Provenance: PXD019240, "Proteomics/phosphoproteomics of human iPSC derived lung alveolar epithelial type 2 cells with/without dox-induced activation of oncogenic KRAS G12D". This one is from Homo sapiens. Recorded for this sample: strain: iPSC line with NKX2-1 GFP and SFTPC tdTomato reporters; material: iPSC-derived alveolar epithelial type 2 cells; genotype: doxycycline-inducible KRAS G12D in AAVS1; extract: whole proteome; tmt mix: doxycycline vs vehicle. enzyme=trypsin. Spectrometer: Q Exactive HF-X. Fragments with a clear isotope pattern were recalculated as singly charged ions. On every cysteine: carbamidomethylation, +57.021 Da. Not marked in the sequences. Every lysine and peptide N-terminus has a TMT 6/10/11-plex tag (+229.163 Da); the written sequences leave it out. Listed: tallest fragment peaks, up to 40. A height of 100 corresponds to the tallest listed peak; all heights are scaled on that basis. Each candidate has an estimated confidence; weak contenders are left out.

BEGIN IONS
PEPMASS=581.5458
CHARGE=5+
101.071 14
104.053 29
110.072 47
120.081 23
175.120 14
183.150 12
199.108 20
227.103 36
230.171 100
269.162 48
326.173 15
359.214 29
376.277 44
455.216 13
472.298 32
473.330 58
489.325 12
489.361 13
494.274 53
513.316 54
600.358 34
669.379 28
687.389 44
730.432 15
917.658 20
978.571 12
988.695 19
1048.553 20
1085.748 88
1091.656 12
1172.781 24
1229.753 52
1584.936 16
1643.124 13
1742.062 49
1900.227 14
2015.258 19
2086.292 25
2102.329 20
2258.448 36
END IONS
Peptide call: ELQSMADQEKISPAALKK
Confidence: 98%
Modifications: only the fixed ones; Chemical formula: C117[13C]16H227N27[15N]4O37S; Error: -1.6 ppm; Explained intensity: 47%; Backbone bonds with an ion: 13 of 17; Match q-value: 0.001; Organism: Homo sapiens; Observed mass: 2902.693 Da; Order taken from the database: Q8-E9, K10-I11, A15-K17
Matched peaks: 101.071 [immonium Q] | 104.053 [immonium M] | 230.171 [cleaved tag] | 359.214 [b1] | 376.277 [y1] | 472.298 [b2] | 600.358 [b3] | 669.379 [b4-H2O] | 687.389 [b4] | 917.658 [y4] | 988.695 [y5] | 1085.748 [y6] | 1172.781 [y7] | 1643.124 [y9] | 1900.227 [y11] | 2015.258 [y12] | 2086.292 [y13]